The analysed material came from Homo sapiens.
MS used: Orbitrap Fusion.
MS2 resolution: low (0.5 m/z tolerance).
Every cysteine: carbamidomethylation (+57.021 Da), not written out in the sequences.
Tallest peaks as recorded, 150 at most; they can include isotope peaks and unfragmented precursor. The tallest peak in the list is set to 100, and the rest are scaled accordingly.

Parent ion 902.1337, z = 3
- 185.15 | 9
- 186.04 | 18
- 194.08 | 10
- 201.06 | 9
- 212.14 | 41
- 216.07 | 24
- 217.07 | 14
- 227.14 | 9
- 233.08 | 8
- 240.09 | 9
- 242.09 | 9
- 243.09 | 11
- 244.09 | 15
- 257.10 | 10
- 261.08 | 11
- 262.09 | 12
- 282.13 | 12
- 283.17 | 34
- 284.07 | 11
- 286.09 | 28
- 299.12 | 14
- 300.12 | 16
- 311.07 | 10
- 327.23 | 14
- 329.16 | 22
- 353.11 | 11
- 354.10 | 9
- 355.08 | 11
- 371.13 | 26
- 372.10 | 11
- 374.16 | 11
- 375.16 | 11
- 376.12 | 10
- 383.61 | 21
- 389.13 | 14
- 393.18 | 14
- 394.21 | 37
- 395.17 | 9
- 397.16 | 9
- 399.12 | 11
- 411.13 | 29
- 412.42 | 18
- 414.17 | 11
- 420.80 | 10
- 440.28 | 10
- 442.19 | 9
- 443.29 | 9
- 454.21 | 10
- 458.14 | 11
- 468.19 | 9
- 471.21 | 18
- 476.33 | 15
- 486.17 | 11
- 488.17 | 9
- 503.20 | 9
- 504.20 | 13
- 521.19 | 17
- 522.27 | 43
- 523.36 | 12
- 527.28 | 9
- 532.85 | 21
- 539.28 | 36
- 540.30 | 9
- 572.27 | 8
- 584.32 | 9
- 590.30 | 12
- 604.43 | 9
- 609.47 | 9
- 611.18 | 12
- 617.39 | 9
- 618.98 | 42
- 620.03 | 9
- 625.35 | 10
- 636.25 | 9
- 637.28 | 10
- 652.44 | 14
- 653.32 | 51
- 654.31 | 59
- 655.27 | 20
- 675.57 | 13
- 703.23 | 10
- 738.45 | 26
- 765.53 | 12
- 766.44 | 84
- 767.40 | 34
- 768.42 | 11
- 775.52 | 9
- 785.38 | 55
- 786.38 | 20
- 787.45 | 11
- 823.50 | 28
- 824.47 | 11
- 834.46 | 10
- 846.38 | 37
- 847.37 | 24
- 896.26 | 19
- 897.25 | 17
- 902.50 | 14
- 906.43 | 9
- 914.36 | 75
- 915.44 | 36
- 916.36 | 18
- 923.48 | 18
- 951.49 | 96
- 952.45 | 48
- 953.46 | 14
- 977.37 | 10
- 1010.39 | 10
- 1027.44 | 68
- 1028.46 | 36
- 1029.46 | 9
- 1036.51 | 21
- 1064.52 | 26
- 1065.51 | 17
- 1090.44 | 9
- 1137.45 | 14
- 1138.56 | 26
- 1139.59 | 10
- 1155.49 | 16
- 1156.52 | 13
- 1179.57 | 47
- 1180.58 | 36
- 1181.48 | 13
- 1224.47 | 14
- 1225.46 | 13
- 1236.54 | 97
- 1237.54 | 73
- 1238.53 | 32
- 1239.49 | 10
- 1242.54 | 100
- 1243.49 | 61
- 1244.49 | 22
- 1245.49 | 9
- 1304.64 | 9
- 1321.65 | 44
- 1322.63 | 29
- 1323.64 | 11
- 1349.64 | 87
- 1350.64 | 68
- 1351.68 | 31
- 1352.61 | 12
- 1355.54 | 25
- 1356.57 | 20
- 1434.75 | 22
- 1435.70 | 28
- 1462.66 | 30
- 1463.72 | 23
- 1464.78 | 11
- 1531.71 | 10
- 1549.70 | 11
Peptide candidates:
#1 R(+10.01)VQQMIGQIDGLISQLEMDQQAGK(+8.01): very strong, 99%
Mods: a heavy SILAC label on R1 and a heavy SILAC label on K24
Elemental formula: C100[13C]12H192N28[15N]6O38S2
Monoisotopic mass: 2703.3803 Da
Precursor mass error: -0.4 ppm
Share of listed intensity explained: 56%
From protein: Mitochondrial proton/calcium exchanger protein (LETM1, O95202)
Protein positions: 611-634
Taxon: Homo sapiens
Neutral mass: 2703.379 Da
Interpreted peaks: y2 212.14, y3 283.17, y4 411.13, y5 539.28, y6 654.31, y7 785.38, y8 914.36, y9 1027.44, y10 1155.49, y11 1242.54, b3 394.21, b4 522.27, b5 653.32, b5(2+) 327.23, b6 766.44, b7 823.50, b7(2+) 412.42, b8 951.49, b8(2+) 476.33, b9 1064.52, b9(2+) 532.85, b10 1179.57, b10(2+) 590.30, b11 1236.54, b11(2+) 618.98, b12 1349.64, b12(2+) 675.57, b14(2+) 775.52, y2-H2O 194.08, y6-NH3 637.28, y9-NH3 1010.39, a5 625.35, a6 738.45, y4-H2O or y7(2+) 393.18, b5-NH3 or y6-H2O 636.25, b3 M+1 395.17, b4 M+1 523.36, y5 M+1 540.30, y6 M+1 655.27, b6 M+1 767.40, y7 M+1 786.38, b7 M+1 824.47, y8 M+1 915.44, b8 M+1 952.45, y9 M+1 1028.46, b9 M+1 1065.51, y10 M+1 1156.52, b10 M+1 1180.58, b11 M+1 1237.54, y11 M+1 1243.49, b12 M+1 1350.64